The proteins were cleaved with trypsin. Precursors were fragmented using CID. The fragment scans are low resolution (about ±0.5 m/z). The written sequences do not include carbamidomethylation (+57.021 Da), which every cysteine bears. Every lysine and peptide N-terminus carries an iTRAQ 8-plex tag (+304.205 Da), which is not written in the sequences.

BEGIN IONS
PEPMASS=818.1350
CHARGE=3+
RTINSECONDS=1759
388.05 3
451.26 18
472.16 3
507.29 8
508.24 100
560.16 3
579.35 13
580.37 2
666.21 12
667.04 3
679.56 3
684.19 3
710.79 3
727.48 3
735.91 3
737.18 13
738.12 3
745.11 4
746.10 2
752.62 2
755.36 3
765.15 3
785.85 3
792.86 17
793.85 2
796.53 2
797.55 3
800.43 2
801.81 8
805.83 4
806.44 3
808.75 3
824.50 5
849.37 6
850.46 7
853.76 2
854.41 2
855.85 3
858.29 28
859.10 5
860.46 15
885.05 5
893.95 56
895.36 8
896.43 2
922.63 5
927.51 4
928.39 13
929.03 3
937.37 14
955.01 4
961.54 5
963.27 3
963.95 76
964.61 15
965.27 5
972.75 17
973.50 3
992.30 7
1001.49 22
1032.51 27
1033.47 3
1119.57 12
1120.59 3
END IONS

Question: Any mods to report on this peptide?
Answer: No modifications to list.

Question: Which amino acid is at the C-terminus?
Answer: Lysine, written K.

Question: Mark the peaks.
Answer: 451.26 -> y1, 508.24 -> y2, 579.35 -> y3, 580.37 -> y3 13C, 666.21 -> b10^2+ or y4, 792.86 -> b13-H2O^2+, 850.46 -> y6, 858.29 -> b14^2+, 860.46 -> b5, 893.95 -> b15^2+, 928.39 -> b16-H2O^2+, 937.37 -> b16^2+, 961.54 -> b6, 963.95 -> b17-H2O^2+, 972.75 -> b17^2+, 1001.49 -> b18^2+, 1032.51 -> b7, 1033.47 -> b7 13C, 1119.57 -> b8, 1120.59 -> b8 13C

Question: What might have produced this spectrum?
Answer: NINTLTASPDGTLIASAGK, probability 99%

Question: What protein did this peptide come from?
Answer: Small ribosomal subunit protein RACK1 (ASC1, P38011), residues 198 to 216.

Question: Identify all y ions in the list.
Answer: y1, y2, y3 and y6.

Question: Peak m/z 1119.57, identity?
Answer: mz=1119.57; ion=b8; description=the first 8 residues (NINTLTAS), charge 1+